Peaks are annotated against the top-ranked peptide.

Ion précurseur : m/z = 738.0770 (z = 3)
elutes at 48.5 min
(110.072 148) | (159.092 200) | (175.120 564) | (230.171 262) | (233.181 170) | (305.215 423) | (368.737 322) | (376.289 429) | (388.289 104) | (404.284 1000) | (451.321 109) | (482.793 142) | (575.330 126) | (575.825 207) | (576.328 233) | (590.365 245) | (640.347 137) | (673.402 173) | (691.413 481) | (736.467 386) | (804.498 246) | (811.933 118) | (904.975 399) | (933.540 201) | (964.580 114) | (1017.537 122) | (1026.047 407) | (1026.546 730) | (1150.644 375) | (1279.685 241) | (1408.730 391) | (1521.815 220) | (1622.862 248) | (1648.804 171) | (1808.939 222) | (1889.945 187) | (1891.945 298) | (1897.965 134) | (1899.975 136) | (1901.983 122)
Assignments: 175.120 is y1 +R | 736.467 is y3 +K(tmtpro)E | 368.737 is y3^2 | 964.580 is y5 +LD | 482.793 is y5^2 | 1150.644 is y7 +GE | 575.825 is y7^2 | 1279.685 is y8 +E | 640.347 is y8^2 | 1408.730 is y9 +E | 1521.815 is y10 +I | 1622.862 is y11 +T | 811.933 is y11^2 | 1808.939 is y12 +W | 904.975 is y12^2 | 404.284 is b1 +(tmtpro)-V | 590.365 is b2 +W | 691.413 is b3 +T | 804.498 is b4 +I | 933.540 is b5 +E | 673.402 is b3-H2O | 376.289 is a1 | 159.092 is W immonium | 305.215 is whole tag | 576.328 is y7^2 13C
Best match: (tmtpro)-VWTIEEGELDK(tmtpro)ER (confidence 99%)
Monoisotopic mass: 2211.2032 Da | Matched intensity: 71% | Bonds covered: 9 of 12 | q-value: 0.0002 | Source protein: Titin (Ttn, A2ASS6) | Organism: Mus musculus | Neutral mass: 2211.209 Da | Order not shown by the fragments: G7-E8, L9-D10, K11-E12

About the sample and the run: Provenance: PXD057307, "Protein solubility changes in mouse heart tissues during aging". The sample under study is from Mus musculus. Recorded for this sample: material: heart tissue; fraction: 31. Protease for the digest: trypsin. Setup: Q Exactive HF, HCD.